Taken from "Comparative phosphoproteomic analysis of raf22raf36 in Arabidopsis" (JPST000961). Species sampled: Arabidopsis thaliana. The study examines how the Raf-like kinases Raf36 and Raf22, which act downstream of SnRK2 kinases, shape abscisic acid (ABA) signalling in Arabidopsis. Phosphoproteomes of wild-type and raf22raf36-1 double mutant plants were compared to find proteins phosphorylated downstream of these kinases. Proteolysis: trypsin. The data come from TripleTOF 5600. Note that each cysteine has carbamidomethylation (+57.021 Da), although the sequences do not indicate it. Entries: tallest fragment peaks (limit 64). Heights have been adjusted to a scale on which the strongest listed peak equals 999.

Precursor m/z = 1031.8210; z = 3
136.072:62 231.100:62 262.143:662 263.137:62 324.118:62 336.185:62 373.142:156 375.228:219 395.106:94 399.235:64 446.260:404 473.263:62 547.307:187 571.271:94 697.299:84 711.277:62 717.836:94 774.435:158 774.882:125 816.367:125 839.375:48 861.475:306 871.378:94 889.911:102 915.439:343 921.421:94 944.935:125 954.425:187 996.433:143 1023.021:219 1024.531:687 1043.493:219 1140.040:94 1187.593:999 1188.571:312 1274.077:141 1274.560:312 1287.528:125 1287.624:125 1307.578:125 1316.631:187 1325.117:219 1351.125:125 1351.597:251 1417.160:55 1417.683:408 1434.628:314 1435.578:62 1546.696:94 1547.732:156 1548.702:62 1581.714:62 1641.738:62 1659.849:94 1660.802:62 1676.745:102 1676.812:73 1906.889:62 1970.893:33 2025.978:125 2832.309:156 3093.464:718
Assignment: VLGEGDSSAVQDEFLETEYYSNLTAIDK
Probability: 99%
Monoisotopic mass: 3092.4350 Da
Precursor mass error: +2.0 ppm
Cleavages seen: 16 of 27
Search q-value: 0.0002
Measured neutral mass: 3092.441 Da
Order taken from the database: V1-D6, S7-A9, D12-F14, N22-L23, D27-K28
Matched peaks: y10 1187.593 | y9 1024.531 | y2 262.143 | y12 1417.683 | y4 446.260 | b10 915.439 | b14 1434.628 | y8 861.475 | y3 375.228 | b11 1043.493 | y5 547.307 | y11 1316.631 | y7 774.435 | b15 1547.732 | b26 2832.309 | b9 816.367 | b16 1676.745 | b6 571.271 | b18 1906.889